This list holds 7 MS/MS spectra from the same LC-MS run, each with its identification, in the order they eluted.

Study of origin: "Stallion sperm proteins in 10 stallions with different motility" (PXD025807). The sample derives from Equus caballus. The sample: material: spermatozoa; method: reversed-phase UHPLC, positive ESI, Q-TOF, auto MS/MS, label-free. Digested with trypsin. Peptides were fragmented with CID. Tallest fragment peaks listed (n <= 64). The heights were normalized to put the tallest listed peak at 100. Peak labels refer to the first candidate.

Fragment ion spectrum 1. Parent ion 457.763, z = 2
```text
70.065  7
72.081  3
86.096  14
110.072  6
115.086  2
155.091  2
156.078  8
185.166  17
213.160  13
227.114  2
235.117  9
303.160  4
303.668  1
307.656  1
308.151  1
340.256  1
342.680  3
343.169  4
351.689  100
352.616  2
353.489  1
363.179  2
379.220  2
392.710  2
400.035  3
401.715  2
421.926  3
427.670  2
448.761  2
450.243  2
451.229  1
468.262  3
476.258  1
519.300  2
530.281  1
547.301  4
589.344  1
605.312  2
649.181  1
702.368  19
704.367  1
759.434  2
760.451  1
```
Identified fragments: y1 at 156.08 | y2 at 227.11 | y4 at 468.26 | y5 at 605.31 | y5²⁺ at 303.16 | y6 at 702.37 | y6²⁺ at 351.69 | b2 at 213.16 | y4-H2O at 450.24 | y4-NH3 at 451.23 | y6-NH3²⁺ at 343.17 | y7-NH3²⁺ at 392.71 | a2 at 185.17 | precursor-H2O²⁺ at 448.76 | int(PH) at 235.12 | int(PHQ) at 363.18 | int(PHQLA) at 547.30 | imm(P) at 70.07 | imm(V) at 72.08 | imm(L/I) at 86.10 | imm(H) at 110.07
Proposed sequence: LVPHQLAH (0.98)
Formula: C42H67N13O10 | Theoretical neutral mass: 913.5134 Da | From protein: Cytochrome c oxidase subunit 5B, mitochondrial (ANKRD23, A0A3Q2HIK9)

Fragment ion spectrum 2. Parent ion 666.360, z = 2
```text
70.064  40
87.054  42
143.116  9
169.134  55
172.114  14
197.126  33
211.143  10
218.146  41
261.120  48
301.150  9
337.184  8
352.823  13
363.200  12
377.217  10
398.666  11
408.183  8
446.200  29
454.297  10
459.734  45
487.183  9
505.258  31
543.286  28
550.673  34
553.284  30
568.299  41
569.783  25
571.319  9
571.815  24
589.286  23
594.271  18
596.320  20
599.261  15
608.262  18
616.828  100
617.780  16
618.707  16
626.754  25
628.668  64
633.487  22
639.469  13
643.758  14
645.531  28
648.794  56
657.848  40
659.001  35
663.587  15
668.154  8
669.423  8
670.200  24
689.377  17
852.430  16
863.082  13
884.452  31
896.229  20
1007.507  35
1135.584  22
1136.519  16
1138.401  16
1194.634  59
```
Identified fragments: y2 at 218.15 | y6 at 689.38 | y7 at 852.43 | y10 at 1135.58 | y10²⁺ at 568.30 | y11²⁺ at 616.83 | b2 at 197.13 | b4-H2O at 363.20 | a2 at 169.13 | precursor-NH3²⁺ at 657.85 | imm(P) at 70.06
Proposed sequence: VPPSVYRPSMAK (0.90)
Formula: C60H98N16O16S | Theoretical neutral mass: 1330.7067 Da

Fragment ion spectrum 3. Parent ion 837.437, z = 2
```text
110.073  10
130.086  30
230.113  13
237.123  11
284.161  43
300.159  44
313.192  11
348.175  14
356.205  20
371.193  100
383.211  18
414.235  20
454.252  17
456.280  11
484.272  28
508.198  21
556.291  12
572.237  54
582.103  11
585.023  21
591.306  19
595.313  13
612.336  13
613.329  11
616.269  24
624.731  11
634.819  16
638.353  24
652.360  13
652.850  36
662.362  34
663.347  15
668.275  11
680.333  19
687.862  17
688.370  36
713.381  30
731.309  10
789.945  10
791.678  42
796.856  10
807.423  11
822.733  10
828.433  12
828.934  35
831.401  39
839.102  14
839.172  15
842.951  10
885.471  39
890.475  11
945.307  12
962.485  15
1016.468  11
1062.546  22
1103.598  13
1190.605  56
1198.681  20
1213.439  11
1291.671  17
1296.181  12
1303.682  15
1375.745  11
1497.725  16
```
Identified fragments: y3 at 383.21 | y4 at 454.25 | y5 at 591.31 | y8 at 890.48 | y10 at 1062.55 | y11 at 1190.61 | y12 at 1303.68 | y13²⁺ at 687.86 | b3 at 300.16 | b4 at 371.19 | b5 at 484.27 | b6 at 612.34 | b7 at 713.38 | b13 at 1291.67 | b6-NH3 at 595.31 | a5 at 456.28 | precursor-H2O²⁺ at 828.43 | precursor-NH3²⁺ at 828.93 | int(ALQT) at 414.24 | imm(H) at 110.07
Proposed sequence: DALALQTAEVAHAHAR (0.99)
Formula: C71H116N24O23 | Theoretical neutral mass: 1672.8645 Da | From protein: Coiled-coil domain containing 105 (CCDC105, A0A3Q2HKU9)

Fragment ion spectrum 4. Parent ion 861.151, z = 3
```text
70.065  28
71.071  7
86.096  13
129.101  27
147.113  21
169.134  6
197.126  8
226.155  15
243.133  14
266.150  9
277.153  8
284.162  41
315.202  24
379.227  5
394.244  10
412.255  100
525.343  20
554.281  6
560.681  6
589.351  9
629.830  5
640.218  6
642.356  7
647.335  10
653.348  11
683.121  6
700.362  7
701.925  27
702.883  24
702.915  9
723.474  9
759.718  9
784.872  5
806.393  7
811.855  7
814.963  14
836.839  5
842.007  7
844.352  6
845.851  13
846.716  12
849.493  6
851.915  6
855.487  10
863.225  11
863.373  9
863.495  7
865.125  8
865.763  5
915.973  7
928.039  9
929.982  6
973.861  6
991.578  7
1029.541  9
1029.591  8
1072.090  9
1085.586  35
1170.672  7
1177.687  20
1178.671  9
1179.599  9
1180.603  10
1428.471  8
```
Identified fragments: y1 at 147.11 | y3 at 315.20 | y4 at 412.26 | y5 at 525.34 | y7 at 723.47 | y11 at 1177.69 | y11²⁺ at 589.35 | y13²⁺ at 701.93 | y15²⁺ at 814.96 | b2 at 243.13 | b10 at 1179.60 | b12²⁺ at 702.88 | b16²⁺ at 929.98 | b19²⁺ at 1085.59 | y1-H2O at 129.10 | y4-H2O at 394.24 | b11-H2O²⁺ at 629.83 | precursor-NH3³⁺ at 855.49 | int(PK) at 226.16 | int(PPA) at 266.15 | int(PVEEV) at 554.28 | int(PVEEVV) at 653.35 | imm(P) at 70.07 | imm(L/I) at 86.10 | b10 iso1 at 1180.60
Proposed sequence: IEAEREPKPEPKPVEEVVLPPAK (0.90)
Formula: C117H193N29O36 | Theoretical neutral mass: 2580.4163 Da | From protein: Glyceraldehyde-3-phosphate dehydrogenase (GAPDHS, A0A3Q2LU41)

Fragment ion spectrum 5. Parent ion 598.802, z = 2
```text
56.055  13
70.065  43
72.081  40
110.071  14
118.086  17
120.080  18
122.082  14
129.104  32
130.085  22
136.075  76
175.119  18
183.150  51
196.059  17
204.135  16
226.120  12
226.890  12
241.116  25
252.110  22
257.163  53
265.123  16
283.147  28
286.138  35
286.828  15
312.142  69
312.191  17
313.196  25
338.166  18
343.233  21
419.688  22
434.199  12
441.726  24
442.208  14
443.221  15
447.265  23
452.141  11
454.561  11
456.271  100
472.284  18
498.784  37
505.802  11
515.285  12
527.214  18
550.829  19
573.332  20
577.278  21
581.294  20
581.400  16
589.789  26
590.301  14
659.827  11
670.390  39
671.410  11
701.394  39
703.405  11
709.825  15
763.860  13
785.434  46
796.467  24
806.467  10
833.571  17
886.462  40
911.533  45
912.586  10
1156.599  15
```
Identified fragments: y1 at 175.12 | y5 at 573.33 | y6 at 670.39 | y8 at 886.46 | b4 at 527.21 | y2-NH3 at 257.16 | a2 at 283.15 | precursor-H2O²⁺ at 589.79 | imm(P) at 70.07 | imm(V) at 72.08 | imm(F) at 120.08 | imm(Y) at 136.08
Proposed sequence: FYTDPVEAVR (0.90)
Formula: C55H81N13O17 | Theoretical neutral mass: 1195.5873 Da | From protein: 3-oxoacid CoA-transferase (OXCT2, A0A9L0S1J1)

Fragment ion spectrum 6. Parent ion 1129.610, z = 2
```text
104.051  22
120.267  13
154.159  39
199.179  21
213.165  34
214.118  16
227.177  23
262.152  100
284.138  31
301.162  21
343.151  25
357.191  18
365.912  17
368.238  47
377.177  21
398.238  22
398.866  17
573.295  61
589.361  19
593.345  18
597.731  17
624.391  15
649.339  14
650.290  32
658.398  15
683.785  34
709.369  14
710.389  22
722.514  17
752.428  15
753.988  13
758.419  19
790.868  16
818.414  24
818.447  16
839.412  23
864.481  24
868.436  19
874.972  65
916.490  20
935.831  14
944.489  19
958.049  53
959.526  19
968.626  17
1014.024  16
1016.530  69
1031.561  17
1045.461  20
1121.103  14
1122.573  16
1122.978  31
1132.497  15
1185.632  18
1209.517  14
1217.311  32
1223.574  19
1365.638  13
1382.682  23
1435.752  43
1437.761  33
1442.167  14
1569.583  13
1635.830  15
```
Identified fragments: y2 at 262.15 | y3 at 377.18 | y5 at 573.30 | y7 at 758.42 | y14 at 1435.75 | y16 at 1635.83 | y16²⁺ at 818.41 | y17²⁺ at 874.97 | y19²⁺ at 1016.53 | b2 at 227.18 | b6 at 752.43 | y14-H2O²⁺ at 709.37 | a2 at 199.18 | precursor-NH3²⁺ at 1121.10
Proposed sequence: LLPWLEASFTAASLGKPVDSR (0.90)
Formula: C104H164N26O30 | Theoretical neutral mass: 2257.2107 Da | From protein: Mitochondria-eating protein (SPATA18, A0A3Q2GWW7)

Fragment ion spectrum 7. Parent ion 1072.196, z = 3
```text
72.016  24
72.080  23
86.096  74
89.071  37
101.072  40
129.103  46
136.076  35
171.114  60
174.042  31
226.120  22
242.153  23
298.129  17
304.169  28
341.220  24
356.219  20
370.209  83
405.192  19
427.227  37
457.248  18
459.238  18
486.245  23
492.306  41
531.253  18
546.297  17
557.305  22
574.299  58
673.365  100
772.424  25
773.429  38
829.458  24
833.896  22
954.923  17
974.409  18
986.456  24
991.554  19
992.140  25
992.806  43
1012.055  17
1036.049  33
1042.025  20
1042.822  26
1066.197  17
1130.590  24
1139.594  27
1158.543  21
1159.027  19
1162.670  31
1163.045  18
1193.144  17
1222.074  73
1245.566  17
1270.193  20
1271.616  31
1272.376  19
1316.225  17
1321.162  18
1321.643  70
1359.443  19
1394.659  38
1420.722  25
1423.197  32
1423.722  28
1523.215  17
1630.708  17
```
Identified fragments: y3 at 341.22 | y9 at 1130.59 | y21²⁺ at 1222.07 | y22²⁺ at 1271.62 | y23²⁺ at 1321.16 | y24²⁺ at 1394.66 | y25²⁺ at 1423.20 | b2 at 171.11 | b3 at 242.15 | b4 at 370.21 | b5 at 427.23 | b6 at 574.30 | b7 at 673.37 | b8 at 772.42 | b9 at 829.46 | b22-NH3²⁺ at 1163.05 | precursor-H2O³⁺ at 1066.20 | int(GFV) at 304.17 | int(FWA) at 405.19 | imm(V) at 72.08 | imm(L/I) at 86.10 | imm(Q) at 101.07 | imm(Y) at 136.08
Proposed sequence: VAAQGFVVGAMTLGMGYHMYQEFWAKPKP (0.90)
Formula: C150H220N36O37S3 | Theoretical neutral mass: 3213.5602 Da